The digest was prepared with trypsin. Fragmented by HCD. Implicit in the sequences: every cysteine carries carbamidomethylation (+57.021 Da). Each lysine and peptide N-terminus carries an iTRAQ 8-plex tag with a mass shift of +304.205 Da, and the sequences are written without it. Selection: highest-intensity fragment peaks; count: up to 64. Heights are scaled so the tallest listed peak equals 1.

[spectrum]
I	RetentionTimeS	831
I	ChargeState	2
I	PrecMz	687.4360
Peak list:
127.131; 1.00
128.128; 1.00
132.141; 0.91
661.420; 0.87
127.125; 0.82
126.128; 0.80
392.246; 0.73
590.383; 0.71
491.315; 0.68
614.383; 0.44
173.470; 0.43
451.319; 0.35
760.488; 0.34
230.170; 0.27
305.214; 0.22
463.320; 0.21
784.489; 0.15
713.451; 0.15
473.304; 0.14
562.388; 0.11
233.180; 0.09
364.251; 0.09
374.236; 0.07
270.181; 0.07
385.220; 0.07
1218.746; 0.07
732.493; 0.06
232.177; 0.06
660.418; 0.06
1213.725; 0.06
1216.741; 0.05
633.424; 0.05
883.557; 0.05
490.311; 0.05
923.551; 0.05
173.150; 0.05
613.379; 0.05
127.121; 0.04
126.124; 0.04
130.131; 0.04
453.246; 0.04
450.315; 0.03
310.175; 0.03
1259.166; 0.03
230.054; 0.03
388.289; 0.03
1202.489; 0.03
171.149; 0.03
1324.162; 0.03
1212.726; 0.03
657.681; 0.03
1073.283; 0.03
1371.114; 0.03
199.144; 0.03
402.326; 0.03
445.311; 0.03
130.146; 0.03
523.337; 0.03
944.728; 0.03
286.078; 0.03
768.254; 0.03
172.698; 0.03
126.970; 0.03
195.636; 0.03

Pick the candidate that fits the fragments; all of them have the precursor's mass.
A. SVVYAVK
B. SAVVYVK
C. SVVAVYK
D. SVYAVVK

C

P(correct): 99%
Assignments:
ion	m/z
internal VV-CO	171.15
internal VV	199.14
internal VVA	270.18
cleaved tag	305.21
a1	364.25
b1	392.25
y1	451.32
a2	463.32
b2-H2O	473.30
b2	491.32
a3	562.39
b3	590.38
y2	614.38
a4	633.42
b4	661.42
y3	713.45
a5	732.49
b5	760.49
y4	784.49
y5	883.56
b6	923.55